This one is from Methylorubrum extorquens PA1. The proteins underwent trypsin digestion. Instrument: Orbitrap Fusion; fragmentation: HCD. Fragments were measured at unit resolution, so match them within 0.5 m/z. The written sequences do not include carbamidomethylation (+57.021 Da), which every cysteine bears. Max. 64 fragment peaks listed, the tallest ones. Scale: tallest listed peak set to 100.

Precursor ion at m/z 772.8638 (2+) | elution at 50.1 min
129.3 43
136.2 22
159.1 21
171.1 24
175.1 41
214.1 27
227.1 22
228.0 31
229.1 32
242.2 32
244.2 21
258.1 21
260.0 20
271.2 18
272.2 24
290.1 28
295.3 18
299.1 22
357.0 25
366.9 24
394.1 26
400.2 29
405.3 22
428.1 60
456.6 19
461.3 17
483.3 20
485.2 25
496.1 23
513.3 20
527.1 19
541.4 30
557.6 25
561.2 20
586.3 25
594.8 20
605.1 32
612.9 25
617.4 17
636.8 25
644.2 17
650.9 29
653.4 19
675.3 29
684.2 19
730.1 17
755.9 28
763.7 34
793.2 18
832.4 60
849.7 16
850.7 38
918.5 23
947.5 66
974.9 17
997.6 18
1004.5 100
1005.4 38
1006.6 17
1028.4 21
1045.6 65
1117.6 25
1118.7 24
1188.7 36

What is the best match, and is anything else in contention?
GAVEALGDGGLAEDDR
Match confidence: confident, 99%
Other candidates: none in contention

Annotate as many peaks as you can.
129.3 b2+
175.1 y1+
228.0 b3+
272.2 y2-H2O+
290.1 y2+
357.0 b4+
400.2 a5+
405.3 y3+
428.1 b5+
513.3 a6+
541.4 b6+
594.8 y12++
605.1 y5+
763.7 precursor-H2O++
832.4 y8+
947.5 y9+
1004.5 y10+
1005.4 y10+ isotope
1117.6 y11+
1188.7 y12+

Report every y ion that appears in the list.
y1, y2, y3, y5, y8, y9, y10, y11 and y12.

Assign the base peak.
Identity of m/z 1004.5: y10+ - the last 10 residues (GDGGLAEDDR), charge 1+.

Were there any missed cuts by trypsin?
It has none.